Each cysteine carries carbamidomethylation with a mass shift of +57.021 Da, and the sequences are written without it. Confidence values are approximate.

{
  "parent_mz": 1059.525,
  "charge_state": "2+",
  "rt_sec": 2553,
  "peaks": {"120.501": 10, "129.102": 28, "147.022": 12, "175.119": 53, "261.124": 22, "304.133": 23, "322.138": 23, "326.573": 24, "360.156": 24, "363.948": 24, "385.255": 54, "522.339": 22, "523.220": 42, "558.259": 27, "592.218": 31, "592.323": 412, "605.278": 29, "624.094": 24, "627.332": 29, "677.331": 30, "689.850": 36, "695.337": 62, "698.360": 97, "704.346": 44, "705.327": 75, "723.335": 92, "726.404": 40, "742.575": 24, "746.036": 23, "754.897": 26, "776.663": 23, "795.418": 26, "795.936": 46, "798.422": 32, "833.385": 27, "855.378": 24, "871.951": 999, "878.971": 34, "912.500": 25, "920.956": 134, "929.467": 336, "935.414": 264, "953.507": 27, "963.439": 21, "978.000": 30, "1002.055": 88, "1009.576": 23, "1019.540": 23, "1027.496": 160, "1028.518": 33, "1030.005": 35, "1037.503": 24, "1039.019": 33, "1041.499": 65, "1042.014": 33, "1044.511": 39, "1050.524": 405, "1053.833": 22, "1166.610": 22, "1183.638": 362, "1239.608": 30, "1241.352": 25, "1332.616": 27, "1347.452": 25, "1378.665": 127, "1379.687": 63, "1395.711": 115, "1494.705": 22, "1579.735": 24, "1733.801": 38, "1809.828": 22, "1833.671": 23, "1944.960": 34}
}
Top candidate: YPDFSIPDGSCPALGRPLR
P(correct): 99%
Modified residues: only the fixed ones
Formula: C94H144N26O28S
Monoisotopic mass: 2117.0364 Da
Neutral mass: 2117.035 Da
Fragment ions: 175.119 = y1, 385.255 = y3, 1183.638 = y11, 592.323 = y11++, 1395.711 = y13, 698.360 = y13++, 754.897 = y14++, 798.422 = y15++, 871.951 = y16++, 929.467 = y17++, 978.000 = y18++, 261.124 = b2, 523.220 = b4, 723.335 = b6, 935.414 = b8, 1733.801 = b16, 1166.610 = y11-NH3, 689.850 = y13-NH3++, 920.956 = y17-NH3++, 705.327 = b6-H2O, 695.337 = a6, 1050.524 = precursor-H2O++, 360.156 = int(PDF)

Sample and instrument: Recorded for this sample: run type: standard. MS2 fragmentation method: HCD. Source: synthetic peptides.